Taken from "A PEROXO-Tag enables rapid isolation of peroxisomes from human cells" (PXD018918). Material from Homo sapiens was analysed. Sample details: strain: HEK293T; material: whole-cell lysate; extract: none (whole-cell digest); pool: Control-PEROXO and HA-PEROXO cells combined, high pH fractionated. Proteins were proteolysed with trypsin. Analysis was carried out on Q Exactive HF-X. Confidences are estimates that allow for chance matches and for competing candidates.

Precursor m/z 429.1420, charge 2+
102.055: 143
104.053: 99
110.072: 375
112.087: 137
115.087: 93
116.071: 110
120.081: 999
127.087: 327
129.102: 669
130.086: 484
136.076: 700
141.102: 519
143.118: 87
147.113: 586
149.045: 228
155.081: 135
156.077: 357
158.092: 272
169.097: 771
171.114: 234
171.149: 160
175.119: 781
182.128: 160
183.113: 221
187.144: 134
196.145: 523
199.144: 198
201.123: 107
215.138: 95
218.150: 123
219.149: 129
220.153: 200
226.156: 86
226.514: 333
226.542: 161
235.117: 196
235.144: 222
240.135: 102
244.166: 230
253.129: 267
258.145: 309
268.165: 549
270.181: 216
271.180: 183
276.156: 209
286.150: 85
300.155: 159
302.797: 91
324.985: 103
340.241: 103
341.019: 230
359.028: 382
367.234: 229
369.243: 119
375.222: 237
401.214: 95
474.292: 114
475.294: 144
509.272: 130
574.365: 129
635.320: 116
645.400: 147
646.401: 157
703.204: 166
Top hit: unassigned